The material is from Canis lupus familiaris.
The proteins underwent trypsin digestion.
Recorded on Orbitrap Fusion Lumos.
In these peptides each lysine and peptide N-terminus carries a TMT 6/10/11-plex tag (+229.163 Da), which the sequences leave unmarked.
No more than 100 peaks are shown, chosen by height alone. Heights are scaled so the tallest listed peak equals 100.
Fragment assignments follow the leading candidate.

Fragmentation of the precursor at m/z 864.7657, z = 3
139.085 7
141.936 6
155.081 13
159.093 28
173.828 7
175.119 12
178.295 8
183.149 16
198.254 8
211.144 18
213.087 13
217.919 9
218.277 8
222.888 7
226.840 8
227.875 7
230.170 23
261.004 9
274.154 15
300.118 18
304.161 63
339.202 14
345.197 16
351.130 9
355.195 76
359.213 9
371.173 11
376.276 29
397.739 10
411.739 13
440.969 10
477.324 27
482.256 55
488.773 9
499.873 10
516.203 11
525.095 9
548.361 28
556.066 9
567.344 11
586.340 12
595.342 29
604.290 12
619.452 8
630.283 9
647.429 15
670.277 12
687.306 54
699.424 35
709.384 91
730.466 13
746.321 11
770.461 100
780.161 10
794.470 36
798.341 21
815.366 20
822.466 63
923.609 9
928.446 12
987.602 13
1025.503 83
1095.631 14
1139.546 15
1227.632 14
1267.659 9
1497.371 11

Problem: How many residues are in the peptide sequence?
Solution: It contains 21 residues.

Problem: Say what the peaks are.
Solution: 175.12 is y1, 304.16 is y2, 630.28 is y5, 687.31 is y6, 815.37 is y7, 928.45 is y8, 1025.50 is y9, 1139.55 is y10, 345.20 is b1, 482.26 is b2, 595.34 is b3, 709.38 is b4, 355.20 is b4 2+, 822.47 is b5, 411.74 is b5 2+, 488.77 is b7 2+, 1267.66 is b10, 516.20 is y4-NH3, 670.28 is y6-NH3, 798.34 is y7-NH3, 567.34 is a3, 794.47 is a5, 155.08 is int PG, 183.15 is int LP-CO, 211.14 is int LP, 339.20 is int PLQ, 159.09 is Imm-W, 230.17 is intact tag

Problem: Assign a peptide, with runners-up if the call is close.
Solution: DHINLPGFSGWNPLQGPNDER (99%)